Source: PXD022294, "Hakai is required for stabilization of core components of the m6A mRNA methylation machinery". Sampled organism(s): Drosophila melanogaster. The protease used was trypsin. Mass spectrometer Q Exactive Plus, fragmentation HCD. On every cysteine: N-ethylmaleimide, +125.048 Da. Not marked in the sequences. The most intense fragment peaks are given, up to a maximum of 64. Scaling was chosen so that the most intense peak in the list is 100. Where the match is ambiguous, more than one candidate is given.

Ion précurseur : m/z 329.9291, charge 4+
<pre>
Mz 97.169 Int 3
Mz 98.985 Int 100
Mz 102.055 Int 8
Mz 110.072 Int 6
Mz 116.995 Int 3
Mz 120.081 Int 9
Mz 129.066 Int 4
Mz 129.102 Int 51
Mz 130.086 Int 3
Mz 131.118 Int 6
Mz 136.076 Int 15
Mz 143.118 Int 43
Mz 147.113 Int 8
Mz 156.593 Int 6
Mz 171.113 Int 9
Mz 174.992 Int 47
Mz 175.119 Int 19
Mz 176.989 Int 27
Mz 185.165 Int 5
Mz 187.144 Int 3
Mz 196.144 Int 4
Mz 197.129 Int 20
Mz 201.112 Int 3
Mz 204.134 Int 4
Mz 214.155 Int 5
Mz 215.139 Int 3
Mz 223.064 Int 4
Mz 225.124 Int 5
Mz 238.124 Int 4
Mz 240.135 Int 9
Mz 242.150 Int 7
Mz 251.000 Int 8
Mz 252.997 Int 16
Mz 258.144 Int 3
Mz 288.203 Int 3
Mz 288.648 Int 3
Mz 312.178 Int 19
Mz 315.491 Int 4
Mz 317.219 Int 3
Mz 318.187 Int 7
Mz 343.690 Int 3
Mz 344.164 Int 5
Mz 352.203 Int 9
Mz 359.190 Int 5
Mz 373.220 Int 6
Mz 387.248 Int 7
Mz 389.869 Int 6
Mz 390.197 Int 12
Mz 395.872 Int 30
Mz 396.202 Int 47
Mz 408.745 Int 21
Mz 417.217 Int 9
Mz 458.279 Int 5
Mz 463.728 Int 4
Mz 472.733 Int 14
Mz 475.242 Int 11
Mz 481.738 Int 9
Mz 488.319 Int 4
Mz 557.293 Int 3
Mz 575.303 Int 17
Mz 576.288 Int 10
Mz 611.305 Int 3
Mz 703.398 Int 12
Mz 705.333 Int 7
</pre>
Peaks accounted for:
y1	175.119
y2	312.178
y2^2	156.593
y3	475.242
y3^2	238.124
y4	576.288
y4^2	288.648
y5	705.333
y6^2	417.217
y7^2	481.738
y8^3	359.190
b2	242.150
y5-18^2	344.164
y7-18^2	472.733
b2-17	225.124
a2	214.155
immonium E	102.055
immonium H	110.072
immonium Y	136.076
Possible peptides:
- LQIEKETYHR, probability 99%
Modifications: none
Chemical formula: C58H93N17O18
Share of listed intensity explained: 22%
Cleavages seen: 8 of 9
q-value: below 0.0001
Taxon: Drosophila melanogaster